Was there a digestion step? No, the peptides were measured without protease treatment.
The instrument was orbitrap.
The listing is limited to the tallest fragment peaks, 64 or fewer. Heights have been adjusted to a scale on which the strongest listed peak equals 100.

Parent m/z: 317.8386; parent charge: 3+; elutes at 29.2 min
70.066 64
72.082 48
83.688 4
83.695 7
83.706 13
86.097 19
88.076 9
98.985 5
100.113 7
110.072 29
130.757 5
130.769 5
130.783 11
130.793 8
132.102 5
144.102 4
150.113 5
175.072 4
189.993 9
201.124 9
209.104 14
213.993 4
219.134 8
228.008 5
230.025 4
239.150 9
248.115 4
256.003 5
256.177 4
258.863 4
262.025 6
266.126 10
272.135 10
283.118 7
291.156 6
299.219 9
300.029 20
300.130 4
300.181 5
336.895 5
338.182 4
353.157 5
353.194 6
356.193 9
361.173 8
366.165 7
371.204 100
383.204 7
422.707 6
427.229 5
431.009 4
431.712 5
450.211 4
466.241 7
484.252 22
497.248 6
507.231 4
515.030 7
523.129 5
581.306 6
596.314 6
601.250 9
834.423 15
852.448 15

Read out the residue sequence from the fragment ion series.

The neutral mass calculated from the precursor m/z 317.8386 and charge 3+ is 950.494 Da.

Reading the y ions from the C-terminus, with water plus a proton (19.018) as the start:
y1 132.102: +113.084 = L/I
y2 219.134: +87.032 = S
y3 356.193: +137.059 = H
y4 427.229: +71.036 = A
y5 484.252: +57.023 = G
y6 581.306: +97.054 = P
From the last y ion to the intact peptide (MH+): 370.20 = unidentified residues

From a start of one proton (1.007), the b ions read from the N-terminal end:
b2 256.177: +255.170 = a gap that could be R + V
b3 371.204: +115.027 = D
b(n) 596.314: +225.110 = a gap that could be P + Q
Subtract the last b ion from the whole peptide (MH+, less water): 337.18 = unidentified residues

So far the sequence reads [gap 255.170]DPGAHSL, with masses in place of the unread parts. Leu and Ile weigh the same, so both are written L.

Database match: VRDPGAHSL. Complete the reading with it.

- VR: calculated 255.170, observed 255.170
Peptide mass: 950.493 Da (calculated).

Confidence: 99%
Ion assignments: imm P = 70.066, imm V = 72.082, imm L/I = 86.097, imm H = 110.072, y1 = 132.102, y2-18 = 201.124, internal-AH = 209.104, y2 = 219.134, b2-17 = 239.150, b2 = 256.177, internal-GAH = 266.126, internal-RD = 272.135, y6^2 = 291.156, y3-18 = 338.182, internal-GAHS = 353.157, b3-18 = 353.194, y3 = 356.193, b3 = 371.204, y4 = 427.229, internal-PGAHS = 450.211, y5-18 = 466.241, y5 = 484.252, y6 = 581.306, b6 = 596.314, y8-18 = 834.423